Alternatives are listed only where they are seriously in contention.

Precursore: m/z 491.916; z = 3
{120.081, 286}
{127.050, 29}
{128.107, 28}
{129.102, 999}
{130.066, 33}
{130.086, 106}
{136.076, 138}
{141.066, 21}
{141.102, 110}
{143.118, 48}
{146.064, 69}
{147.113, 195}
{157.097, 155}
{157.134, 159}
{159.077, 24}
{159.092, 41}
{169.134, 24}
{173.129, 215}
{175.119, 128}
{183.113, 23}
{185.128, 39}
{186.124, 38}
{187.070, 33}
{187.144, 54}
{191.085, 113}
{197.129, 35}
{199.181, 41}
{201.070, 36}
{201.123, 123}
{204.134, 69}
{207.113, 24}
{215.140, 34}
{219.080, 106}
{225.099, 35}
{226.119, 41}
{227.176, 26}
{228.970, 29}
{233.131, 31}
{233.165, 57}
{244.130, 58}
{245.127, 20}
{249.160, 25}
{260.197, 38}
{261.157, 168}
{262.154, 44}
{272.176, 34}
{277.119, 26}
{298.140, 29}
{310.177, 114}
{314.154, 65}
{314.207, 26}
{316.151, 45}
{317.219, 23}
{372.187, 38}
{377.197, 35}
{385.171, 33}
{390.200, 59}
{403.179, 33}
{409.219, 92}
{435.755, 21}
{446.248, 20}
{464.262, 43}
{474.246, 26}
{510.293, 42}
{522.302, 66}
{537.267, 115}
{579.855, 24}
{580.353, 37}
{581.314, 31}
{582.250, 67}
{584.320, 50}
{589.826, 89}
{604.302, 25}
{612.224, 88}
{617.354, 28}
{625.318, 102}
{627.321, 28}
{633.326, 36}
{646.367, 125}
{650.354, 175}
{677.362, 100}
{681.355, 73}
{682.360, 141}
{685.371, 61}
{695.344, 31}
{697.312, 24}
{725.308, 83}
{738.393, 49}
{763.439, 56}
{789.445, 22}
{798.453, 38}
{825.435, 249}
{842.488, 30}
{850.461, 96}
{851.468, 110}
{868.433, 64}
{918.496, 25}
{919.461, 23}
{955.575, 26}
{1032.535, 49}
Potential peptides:
  VSHEEIEQLFSR (prob. 90%)
Modified residues: none
Matched intensity: 14%
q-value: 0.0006
Marked peaks: 120.081 -> immonium F; 650.354 -> y5; 175.119 -> y1; 409.219 -> y3; 582.250 -> b5; 522.302 -> y4; 390.200 -> y6++; 262.154 -> y2; 633.326 -> y5-NH3; 695.344 -> b6; 245.127 -> y2-NH3

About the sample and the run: Sample details: organism: Metallosphaera javensis; material: whole cells; treatment: none (host monoculture). For digestion, trypsin was used. Spectra were acquired by HCD fragmentation; the instrument was Orbitrap Exploris 480.